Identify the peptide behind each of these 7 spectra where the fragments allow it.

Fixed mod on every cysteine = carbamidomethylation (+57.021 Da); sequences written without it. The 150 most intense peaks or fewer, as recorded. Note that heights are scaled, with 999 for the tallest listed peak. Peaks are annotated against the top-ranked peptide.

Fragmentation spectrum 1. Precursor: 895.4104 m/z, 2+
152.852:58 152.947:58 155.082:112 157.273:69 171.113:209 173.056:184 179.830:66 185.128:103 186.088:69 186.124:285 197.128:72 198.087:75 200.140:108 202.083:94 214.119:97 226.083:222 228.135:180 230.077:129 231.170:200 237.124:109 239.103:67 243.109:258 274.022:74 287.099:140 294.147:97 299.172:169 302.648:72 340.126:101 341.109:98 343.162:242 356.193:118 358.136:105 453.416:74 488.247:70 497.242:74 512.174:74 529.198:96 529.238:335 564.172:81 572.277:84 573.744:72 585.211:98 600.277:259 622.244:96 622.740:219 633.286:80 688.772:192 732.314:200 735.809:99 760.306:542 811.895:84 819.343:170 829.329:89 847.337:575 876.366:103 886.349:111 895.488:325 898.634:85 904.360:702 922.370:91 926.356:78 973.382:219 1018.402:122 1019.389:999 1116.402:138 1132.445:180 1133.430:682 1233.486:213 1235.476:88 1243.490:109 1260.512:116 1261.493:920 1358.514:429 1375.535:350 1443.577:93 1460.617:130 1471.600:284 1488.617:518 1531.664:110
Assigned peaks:
m/z 171.113: int(AV)
m/z 173.056: b2
m/z 185.128: int(LA)
m/z 200.140: int(NL-CO)
m/z 202.083: int(NN(deam)-CO)
m/z 226.083: b3-H2O
m/z 228.135: int(NL)
m/z 230.077: int(NN(deam))
m/z 231.170: y2
m/z 243.109: int(QN)
m/z 287.099: int(GNN(deam))
m/z 299.172: int(NLA)
m/z 356.193: int(QNL)
m/z 358.136: int(NN(deam)Q)
m/z 529.238: b5
m/z 572.277: a6
m/z 600.277: b6
m/z 622.244: b12-H2O^2
m/z 622.740: b12-NH3^2
m/z 732.314: a7
m/z 735.809: b14-H2O^2
m/z 760.306: b7
m/z 819.343: a8
m/z 829.329: b8-H2O
m/z 847.337: b8
m/z 876.366: a9
m/z 886.349: b9-H2O
m/z 904.360: b9
m/z 1018.402: b10
m/z 1116.402: b11-NH3
m/z 1133.430: b11
m/z 1233.486: a12
m/z 1261.493: b12
m/z 1358.514: b13-NH3
m/z 1375.535: b13
m/z 1460.617: a14
m/z 1471.600: b14-NH3
m/z 1488.617: b14
Possible peptides:
  DGAERACSGNN(deam)QNLAVL [possible]
  DGAERACSGN(deam)NQNLAVL [unlikely]
  DGAERACSGNNQN(deam)LAVL [unlikely]
These differ only in where the modification sits.

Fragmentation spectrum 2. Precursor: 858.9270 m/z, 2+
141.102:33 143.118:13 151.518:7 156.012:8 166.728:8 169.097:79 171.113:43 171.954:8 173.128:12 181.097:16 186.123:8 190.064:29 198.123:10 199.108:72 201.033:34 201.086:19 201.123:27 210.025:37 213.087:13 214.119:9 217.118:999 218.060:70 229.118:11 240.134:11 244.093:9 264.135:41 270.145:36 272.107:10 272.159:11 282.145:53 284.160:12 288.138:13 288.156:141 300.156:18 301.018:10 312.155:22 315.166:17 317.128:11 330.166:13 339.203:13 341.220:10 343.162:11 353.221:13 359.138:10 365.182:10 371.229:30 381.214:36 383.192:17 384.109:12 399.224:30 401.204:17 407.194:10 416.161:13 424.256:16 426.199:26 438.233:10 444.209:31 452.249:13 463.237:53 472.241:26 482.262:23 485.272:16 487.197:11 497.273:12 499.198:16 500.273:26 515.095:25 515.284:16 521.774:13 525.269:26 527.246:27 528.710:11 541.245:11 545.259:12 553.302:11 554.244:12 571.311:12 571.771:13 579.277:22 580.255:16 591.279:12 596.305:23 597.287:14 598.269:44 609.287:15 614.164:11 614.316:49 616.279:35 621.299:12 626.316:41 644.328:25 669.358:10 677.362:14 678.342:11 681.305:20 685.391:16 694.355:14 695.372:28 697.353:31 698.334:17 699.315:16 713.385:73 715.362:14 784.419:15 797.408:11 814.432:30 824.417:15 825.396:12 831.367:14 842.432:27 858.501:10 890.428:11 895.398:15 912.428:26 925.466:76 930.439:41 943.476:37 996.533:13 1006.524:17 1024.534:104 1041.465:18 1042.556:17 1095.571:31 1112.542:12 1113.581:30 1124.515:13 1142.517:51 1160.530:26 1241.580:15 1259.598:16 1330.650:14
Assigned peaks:
m/z 141.102: int(AP-CO)
m/z 143.118: int(VA-CO)
m/z 169.097: int(AP)
m/z 171.113: int(VA)
m/z 173.128: int(TV-CO)
m/z 186.123: int(NV-CO)
m/z 190.064: a2
m/z 199.108: y2-H2O
m/z 201.123: int(TV)
m/z 214.119: int(NV)
m/z 217.118: y2
m/z 218.060: b2
m/z 229.118: int(VE)
m/z 270.145: y3-H2O
m/z 272.159: int(TVA)
m/z 282.145: int(PTT-H2O)
m/z 288.156: y3
m/z 300.156: int(PTT)
m/z 312.155: int(VET-H2O)
m/z 315.166: int(VTN)
m/z 330.166: int(VET)
m/z 339.203: int(AVAP)
m/z 341.220: int(VAVA)
m/z 343.162: int(NVE)
m/z 359.138: int(CPT)
m/z 371.229: int(TVAV)
m/z 399.224: int(PTTV)
m/z 401.204: int(ETVA)
m/z 416.161: b4
m/z 444.209: int(TNVE)
m/z 499.198: b5-H2O
m/z 500.273: int(PTTVT)
m/z 598.269: b6-H2O
m/z 614.316: int(PTTVTN)
m/z 616.279: b6
m/z 699.315: b7-H2O
m/z 831.367: b8
m/z 912.428: b9-H2O
m/z 930.439: b9
m/z 1041.465: b10-H2O
m/z 1142.517: b11-H2O
m/z 1160.530: b11
m/z 1241.580: b12-H2O
m/z 1259.598: b12
m/z 1330.650: b13
Possible peptides:
  GCPTTVTNVETVAVAPT [confident]

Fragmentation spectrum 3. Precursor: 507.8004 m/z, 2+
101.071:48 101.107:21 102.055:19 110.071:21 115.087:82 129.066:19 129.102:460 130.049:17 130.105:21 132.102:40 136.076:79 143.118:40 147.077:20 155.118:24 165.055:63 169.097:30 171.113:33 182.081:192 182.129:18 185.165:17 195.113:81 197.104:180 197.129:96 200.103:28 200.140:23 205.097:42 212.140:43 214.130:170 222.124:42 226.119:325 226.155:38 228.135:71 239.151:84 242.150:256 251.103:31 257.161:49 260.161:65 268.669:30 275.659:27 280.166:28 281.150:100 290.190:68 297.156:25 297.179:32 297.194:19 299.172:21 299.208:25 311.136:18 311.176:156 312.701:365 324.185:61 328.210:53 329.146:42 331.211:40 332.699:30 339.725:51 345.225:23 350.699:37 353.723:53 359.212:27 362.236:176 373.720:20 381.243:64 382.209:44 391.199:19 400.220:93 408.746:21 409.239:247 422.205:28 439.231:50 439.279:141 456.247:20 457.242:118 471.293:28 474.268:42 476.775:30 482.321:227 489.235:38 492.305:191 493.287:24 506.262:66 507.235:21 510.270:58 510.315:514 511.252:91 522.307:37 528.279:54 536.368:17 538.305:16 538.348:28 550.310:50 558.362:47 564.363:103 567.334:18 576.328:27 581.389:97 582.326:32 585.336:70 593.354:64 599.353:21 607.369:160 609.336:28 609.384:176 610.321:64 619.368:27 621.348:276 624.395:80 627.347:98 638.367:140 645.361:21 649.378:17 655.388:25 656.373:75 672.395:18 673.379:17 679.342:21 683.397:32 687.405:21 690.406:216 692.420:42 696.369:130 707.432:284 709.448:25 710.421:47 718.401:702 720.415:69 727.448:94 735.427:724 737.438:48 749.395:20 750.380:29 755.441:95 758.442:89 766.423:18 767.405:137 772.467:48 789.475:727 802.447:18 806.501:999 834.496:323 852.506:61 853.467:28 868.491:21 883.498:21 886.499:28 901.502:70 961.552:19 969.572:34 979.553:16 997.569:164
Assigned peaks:
m/z 101.071: immonium Q
m/z 101.107: a1
m/z 102.055: immonium E
m/z 132.102: y1
m/z 239.151: b2-H2O
m/z 242.150: y2-H2O
m/z 257.161: b2
m/z 260.161: y2
m/z 311.176: b3-NH3
m/z 439.231: b4-H2O
m/z 457.242: b4
m/z 558.362: y5
m/z 585.336: b5
m/z 638.367: b6-H2O
m/z 656.373: b6
m/z 687.405: y6
m/z 727.448: a7
m/z 737.438: b7-H2O
m/z 755.441: b7
m/z 758.442: y7
m/z 868.491: y8-H2O
m/z 883.498: b8
m/z 886.499: y8
Possible peptides:
  KQAEKAVQI [probable]

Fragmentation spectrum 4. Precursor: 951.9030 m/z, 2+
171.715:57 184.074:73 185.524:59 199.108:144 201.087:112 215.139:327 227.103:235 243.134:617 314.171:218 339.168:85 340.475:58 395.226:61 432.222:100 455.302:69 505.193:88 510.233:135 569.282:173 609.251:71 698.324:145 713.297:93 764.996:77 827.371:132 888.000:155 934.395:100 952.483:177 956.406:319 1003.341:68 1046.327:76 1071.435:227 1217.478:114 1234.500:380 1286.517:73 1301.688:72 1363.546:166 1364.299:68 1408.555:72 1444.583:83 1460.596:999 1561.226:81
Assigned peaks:
m/z 199.108: int(EP-CO)
m/z 201.087: int(EA)
m/z 215.139: a2
m/z 227.103: int(EP)
m/z 243.134: b2
m/z 314.171: b3
m/z 432.222: y3
m/z 505.193: int(PEYD)
m/z 569.282: y4
m/z 698.324: y5
m/z 827.371: y6
m/z 956.406: y7
m/z 1071.435: y8
m/z 1217.478: y9-NH3
m/z 1234.500: y9
m/z 1363.546: y10
m/z 1460.596: y11
Possible peptides:
  LEAEPEYDEEEHREQ [confident]

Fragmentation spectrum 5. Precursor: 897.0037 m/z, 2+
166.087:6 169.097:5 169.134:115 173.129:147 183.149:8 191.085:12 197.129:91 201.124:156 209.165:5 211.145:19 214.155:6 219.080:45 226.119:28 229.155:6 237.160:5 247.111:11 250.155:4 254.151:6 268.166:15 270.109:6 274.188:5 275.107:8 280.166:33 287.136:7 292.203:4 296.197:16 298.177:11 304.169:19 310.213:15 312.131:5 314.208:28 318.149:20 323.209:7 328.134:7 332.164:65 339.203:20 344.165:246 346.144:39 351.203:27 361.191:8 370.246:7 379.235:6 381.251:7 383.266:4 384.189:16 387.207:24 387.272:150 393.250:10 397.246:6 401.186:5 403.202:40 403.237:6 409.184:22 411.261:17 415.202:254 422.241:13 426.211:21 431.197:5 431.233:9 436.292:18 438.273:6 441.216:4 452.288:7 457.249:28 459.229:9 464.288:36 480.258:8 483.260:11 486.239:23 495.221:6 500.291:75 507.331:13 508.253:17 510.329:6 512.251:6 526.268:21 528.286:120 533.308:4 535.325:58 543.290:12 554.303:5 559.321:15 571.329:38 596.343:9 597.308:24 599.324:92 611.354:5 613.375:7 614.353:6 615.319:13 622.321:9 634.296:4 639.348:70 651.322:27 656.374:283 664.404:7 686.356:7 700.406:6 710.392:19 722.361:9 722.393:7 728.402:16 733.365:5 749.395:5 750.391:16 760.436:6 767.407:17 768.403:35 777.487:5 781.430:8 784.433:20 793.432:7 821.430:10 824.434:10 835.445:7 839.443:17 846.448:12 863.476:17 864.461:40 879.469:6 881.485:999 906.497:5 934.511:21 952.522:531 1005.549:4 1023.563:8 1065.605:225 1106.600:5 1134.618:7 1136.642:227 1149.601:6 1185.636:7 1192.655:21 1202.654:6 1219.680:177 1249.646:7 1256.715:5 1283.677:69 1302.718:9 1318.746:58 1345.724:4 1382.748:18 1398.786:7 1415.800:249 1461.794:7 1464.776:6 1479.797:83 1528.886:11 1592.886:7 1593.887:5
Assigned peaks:
m/z 169.097: int(AP)
m/z 169.134: int(PV-CO)
m/z 173.129: a2
m/z 183.149: int(LP-CO)
m/z 191.085: int(M(ox)A-CO)
m/z 197.129: int(PV)
m/z 201.124: b2
m/z 211.145: int(LP)
m/z 219.080: int(M(ox)A)
m/z 226.119: int(PQ)
m/z 247.111: int(VM(ox))
m/z 270.109: int(PGD)
m/z 296.197: b3-H2O
m/z 310.213: int(LPV)
m/z 314.208: b3
m/z 318.149: int(VM(ox)A)
m/z 332.164: int(M(ox)AL)
m/z 344.165: int(PVM(ox))
m/z 370.246: y3-NH3
m/z 383.266: a4
m/z 387.272: y3
m/z 393.250: b4-H2O
m/z 403.202: int(M(ox)ALA)
m/z 411.261: b4
m/z 415.202: int(PVM(ox)A)
m/z 426.211: int(PGDR)
m/z 431.233: int(VM(ox)AL)
m/z 457.249: int(LPVM(ox))
m/z 495.221: int(PQPGD)
m/z 510.329: b5
m/z 528.286: int(PVM(ox)AL)
m/z 533.308: y10^2
m/z 559.321: y5
m/z 599.324: int(PVM(ox)ALA)
m/z 639.348: b6-H2O
m/z 651.322: int(PQPGDR)
m/z 656.374: y6
m/z 664.404: b7-CH4SO
m/z 700.406: a7
m/z 710.392: b7-H2O
m/z 728.402: b7
m/z 767.407: y7-NH3
m/z 777.487: b8-CH4SO
m/z 784.433: y7
m/z 863.476: y8-H2O
m/z 864.461: y8-NH3
m/z 881.485: y8
m/z 934.511: y9-H2O
m/z 952.522: y9
m/z 1065.605: y10
m/z 1136.642: y11
m/z 1219.680: y12-CH4SO
m/z 1283.677: y12
m/z 1318.746: y13-CH4SO
m/z 1382.748: y13
m/z 1415.800: y14-CH4SO
m/z 1461.794: y14-H2O
m/z 1479.797: y14
m/z 1528.886: y15-CH4SO
m/z 1592.886: y15
m/z 1593.887: y15 M+1
Possible peptides:
  SLLPVM(ox)ALAPQPGDRVL [confident]

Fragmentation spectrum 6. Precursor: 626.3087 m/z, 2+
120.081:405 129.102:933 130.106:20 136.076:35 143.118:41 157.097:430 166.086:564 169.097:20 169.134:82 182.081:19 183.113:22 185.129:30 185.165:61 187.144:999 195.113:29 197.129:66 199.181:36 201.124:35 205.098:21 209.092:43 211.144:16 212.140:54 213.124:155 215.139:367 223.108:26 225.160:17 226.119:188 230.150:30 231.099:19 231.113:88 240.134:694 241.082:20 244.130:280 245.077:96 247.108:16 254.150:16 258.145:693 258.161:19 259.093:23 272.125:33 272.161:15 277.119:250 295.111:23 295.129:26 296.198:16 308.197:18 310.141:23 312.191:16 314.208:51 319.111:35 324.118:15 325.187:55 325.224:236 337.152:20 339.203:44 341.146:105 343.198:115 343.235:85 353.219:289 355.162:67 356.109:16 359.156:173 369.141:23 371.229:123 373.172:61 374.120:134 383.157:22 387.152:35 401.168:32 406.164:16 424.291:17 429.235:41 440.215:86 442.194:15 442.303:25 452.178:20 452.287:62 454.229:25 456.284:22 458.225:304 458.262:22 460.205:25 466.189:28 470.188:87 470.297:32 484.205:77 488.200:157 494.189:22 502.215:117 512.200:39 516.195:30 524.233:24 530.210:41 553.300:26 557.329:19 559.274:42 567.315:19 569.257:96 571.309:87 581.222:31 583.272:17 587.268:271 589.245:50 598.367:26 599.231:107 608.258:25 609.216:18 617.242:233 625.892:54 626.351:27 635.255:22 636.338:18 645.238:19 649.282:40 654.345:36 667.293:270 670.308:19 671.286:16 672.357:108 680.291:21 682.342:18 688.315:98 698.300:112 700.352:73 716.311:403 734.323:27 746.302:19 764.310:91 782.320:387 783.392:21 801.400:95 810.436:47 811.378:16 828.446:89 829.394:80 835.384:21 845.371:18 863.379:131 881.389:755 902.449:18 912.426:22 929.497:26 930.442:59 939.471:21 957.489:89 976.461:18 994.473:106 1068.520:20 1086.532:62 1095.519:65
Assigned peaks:
m/z 120.081: immonium F
m/z 129.102: a2
m/z 130.106: a2 M+1
m/z 157.097: b2
m/z 166.086: y1
m/z 183.113: int(VT-H2O)
m/z 187.144: int(TI-CO)
m/z 197.129: int(TI-H2O)
m/z 201.124: int(VT)
m/z 215.139: int(TI)
m/z 230.150: a3
m/z 231.099: int(EE-CO)
m/z 240.134: b3-H2O
m/z 241.082: int(EE-H2O)
m/z 244.130: int(DK)
m/z 245.077: int(DE)
m/z 258.145: b3
m/z 259.093: int(EE)
m/z 277.119: y2-H2O
m/z 295.129: y2
m/z 296.198: int(VTI-H2O)
m/z 314.208: int(VTI)
m/z 343.198: int(VDK)
m/z 343.235: a4
m/z 353.219: b4-H2O
m/z 355.162: int(KDE-H2O)
m/z 356.109: int(DEE-H2O)
m/z 359.156: int(DKD)
m/z 371.229: b4
m/z 373.172: int(KDE)
m/z 374.120: int(DEE)
m/z 406.164: y3-H2O
m/z 429.235: int(TIVD)
m/z 442.303: a5
m/z 452.287: b5-H2O
m/z 456.284: int(IVDK)
m/z 458.225: int(VDKD)
m/z 470.297: b5
m/z 488.200: int(DKDE)
m/z 502.215: int(KDEE)
m/z 567.315: b6-H2O
m/z 649.282: y5-H2O
m/z 667.293: y5
m/z 764.310: y6-H2O
m/z 782.320: y6
m/z 810.436: b8-H2O
m/z 828.446: b8
m/z 863.379: y7-H2O
m/z 881.389: y7
m/z 929.497: a9
m/z 939.471: b9-H2O
m/z 957.489: b9
m/z 976.461: y8-H2O
m/z 994.473: y8
m/z 1068.520: b10-H2O
m/z 1086.532: b10
m/z 1095.519: y9
Possible peptides:
  GVTIVDKDEEF [confident]

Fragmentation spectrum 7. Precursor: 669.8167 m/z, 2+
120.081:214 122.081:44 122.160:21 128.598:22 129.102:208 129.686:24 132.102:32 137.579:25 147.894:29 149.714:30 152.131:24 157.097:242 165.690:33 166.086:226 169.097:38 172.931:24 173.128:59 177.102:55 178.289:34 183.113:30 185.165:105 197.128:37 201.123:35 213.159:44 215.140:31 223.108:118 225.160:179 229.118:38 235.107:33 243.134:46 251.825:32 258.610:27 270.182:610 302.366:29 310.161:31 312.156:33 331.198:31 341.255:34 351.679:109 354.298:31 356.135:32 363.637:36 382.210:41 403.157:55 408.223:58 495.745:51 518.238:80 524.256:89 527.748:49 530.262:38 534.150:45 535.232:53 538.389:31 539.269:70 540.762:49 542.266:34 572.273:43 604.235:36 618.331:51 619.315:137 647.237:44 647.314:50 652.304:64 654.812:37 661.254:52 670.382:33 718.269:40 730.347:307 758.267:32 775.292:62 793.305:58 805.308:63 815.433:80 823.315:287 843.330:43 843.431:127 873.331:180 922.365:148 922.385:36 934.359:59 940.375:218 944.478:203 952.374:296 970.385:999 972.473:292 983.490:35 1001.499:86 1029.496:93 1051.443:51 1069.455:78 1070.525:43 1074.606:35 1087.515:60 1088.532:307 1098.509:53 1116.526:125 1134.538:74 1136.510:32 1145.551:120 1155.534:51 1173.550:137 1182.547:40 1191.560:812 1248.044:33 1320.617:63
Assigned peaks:
m/z 120.081: immonium F
m/z 129.102: a2
m/z 157.097: b2
m/z 166.086: y1
m/z 185.165: int(VL-CO)
m/z 197.128: int(VP)
m/z 213.159: int(VL)
m/z 215.140: int(LE-CO)
m/z 223.108: y2
m/z 243.134: int(LE)
m/z 270.182: b3
m/z 661.254: int(PPE(ca)LEG)
m/z 730.347: b7
m/z 758.267: y7-H2O
m/z 815.433: a8
m/z 843.431: b8
m/z 873.331: y8
m/z 944.478: a9
m/z 952.374: y9-H2O
m/z 970.385: y9
m/z 972.473: b9
m/z 1001.499: a10
m/z 1029.496: b10
m/z 1051.443: y10-H2O
m/z 1069.455: y10
m/z 1088.532: a11
m/z 1098.509: b11-H2O
m/z 1116.526: b11
m/z 1145.551: a12
m/z 1155.534: b12-H2O
m/z 1173.550: b12
m/z 1182.547: y11
Possible peptides:
  GVLVPPELEGSGF + a calcium ion in place of two protons (+37.947 Da) (site open) [probable]

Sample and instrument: The sample was taken from Caenorhabditis elegans. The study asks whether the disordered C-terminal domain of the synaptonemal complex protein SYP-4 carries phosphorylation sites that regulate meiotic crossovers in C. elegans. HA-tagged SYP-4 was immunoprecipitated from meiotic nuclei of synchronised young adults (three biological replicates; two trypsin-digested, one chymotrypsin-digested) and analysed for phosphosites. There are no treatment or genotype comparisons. The enzyme used for digestion was chymotrypsin.